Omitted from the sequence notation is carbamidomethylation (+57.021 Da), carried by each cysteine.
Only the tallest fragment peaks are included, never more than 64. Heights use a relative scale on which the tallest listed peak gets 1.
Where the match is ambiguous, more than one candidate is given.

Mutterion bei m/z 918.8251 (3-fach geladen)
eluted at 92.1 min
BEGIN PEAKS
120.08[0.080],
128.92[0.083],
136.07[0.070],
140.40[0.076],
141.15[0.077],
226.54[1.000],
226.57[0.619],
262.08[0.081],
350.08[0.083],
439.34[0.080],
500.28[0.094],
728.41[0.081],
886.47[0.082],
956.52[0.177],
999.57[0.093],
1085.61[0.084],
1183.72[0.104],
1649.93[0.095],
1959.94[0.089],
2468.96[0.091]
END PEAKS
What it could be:
#1 YIREPNIILAVCAADVDLANSPALR (60%)
Precursor neutral mass: 2753.453 Da
Fragment ions: 728.41 = y7; 956.52 = y9; 886.47 = b7; 999.57 = b8; 500.28 = b8^2; 136.07 = immonium Y

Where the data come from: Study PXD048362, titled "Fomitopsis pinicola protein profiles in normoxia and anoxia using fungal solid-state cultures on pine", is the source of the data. Origin (species): Fomitopsis pinicola. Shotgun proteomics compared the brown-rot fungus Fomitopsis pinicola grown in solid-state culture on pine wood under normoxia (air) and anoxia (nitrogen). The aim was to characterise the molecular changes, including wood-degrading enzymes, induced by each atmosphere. Peptides were produced with trypsin as the protease. Spectrometer: Orbitrap Exploris 480.